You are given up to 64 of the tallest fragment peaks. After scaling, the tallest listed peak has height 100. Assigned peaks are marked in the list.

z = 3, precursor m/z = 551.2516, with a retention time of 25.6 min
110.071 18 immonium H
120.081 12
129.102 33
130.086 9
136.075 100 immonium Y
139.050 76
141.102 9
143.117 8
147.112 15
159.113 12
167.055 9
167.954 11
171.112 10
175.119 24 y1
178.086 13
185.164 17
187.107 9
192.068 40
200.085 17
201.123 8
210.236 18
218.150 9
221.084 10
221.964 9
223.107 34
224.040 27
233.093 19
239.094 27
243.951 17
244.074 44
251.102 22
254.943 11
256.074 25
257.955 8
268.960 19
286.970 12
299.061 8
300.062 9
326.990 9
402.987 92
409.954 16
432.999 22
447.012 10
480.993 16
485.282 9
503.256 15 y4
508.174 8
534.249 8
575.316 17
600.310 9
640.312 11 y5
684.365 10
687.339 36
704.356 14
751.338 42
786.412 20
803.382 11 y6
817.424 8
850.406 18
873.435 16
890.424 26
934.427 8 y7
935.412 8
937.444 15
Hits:
  IPAGMTM[+15.9949]MYHAQER (tentative)
  IPAGM[+15.9949]TMMYHAQER (speculative)
  IPAGMTMM[+15.9949]YHAQER (speculative)

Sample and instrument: Proteins were digested with trypsin. MS instrument: Q Exactive HF.